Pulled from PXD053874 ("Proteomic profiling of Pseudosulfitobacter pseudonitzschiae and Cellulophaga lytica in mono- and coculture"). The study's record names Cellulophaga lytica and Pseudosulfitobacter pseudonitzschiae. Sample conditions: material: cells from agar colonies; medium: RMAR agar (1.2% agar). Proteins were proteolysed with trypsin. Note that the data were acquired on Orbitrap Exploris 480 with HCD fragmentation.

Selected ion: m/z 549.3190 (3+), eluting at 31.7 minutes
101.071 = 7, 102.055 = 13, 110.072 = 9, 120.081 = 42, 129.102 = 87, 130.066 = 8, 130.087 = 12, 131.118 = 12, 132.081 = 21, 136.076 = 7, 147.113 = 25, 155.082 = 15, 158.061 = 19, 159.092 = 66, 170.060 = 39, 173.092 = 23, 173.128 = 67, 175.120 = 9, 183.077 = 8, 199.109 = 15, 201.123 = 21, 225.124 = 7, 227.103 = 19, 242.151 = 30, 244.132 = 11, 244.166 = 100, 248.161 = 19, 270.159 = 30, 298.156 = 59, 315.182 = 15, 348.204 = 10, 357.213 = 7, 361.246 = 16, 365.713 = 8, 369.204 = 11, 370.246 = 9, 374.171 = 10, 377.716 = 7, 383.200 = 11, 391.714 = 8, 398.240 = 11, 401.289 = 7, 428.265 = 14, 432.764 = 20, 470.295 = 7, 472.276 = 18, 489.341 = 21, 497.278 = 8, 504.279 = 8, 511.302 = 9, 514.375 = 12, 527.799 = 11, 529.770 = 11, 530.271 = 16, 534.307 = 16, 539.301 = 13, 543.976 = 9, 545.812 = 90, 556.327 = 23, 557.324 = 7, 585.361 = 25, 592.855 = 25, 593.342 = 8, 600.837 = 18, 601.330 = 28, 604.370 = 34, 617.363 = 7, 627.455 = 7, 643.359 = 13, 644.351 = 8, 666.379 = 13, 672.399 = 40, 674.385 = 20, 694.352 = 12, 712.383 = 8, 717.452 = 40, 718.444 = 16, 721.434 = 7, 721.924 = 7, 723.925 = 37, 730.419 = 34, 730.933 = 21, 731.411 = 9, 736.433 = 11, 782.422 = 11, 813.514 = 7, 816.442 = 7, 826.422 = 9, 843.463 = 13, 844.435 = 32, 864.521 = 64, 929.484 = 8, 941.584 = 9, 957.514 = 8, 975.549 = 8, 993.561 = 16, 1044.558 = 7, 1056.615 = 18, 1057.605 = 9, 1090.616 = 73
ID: WKLQPEFLDKITK 0.99
Mods: none
Chemical formula: C79H124N18O20
Precursor mass error: +6.8 ppm
Explained intensity: 50%
Protein: Fmu (Sun) domain protein (Celly_2555, F0RIM8)
Position in protein: 318-330
Species: Cellulophaga lytica
Marked peaks:
* 101.071 = imm(Q)
* 102.055 = imm(E)
* 120.081 = imm(F)
* 129.102 = y1-H2O+
* 130.087 = y1-NH3+
* 147.113 = y1+
* 159.092 = imm(W)
* 199.109 = int PE-CO
* 227.103 = int PE
* 242.151 = int LQ
* 244.132 = int DK
* 248.161 = y2+
* 298.156 = b2-NH3+
* 315.182 = b2+
* 357.213 = int LDK
* 361.246 = y3+
* 370.246 = int KLQ
* 374.171 = int PEF
* 383.200 = b6-NH3++
* 391.714 = b6++
* 428.265 = b3+
* 432.764 = y7++
* 470.295 = int LDKI
* 489.341 = y4+
* 504.279 = int FLDK
* 539.301 = b4-NH3+
* 545.812 = y9++
* 556.327 = b4+
* 600.837 = y10-H2O++
* 601.330 = y10-NH3++
* 604.370 = y5+
* 666.379 = y11++
* 717.452 = y6+
* 721.924 = y12-NH3++
* 782.422 = b6+
* 864.521 = y7+
* 929.484 = b7+
* 975.549 = y8-H2O+
* 993.561 = y8+
* 1090.616 = y9+
Likely interfering peptide: SIVYKDQGEILLLR, charge 3, m/z 549.65; its peaks: y1+ 175.120, b2+ 201.123, y3+ 401.289, y4+ 514.375, y5+ 627.455, y8+ 941.584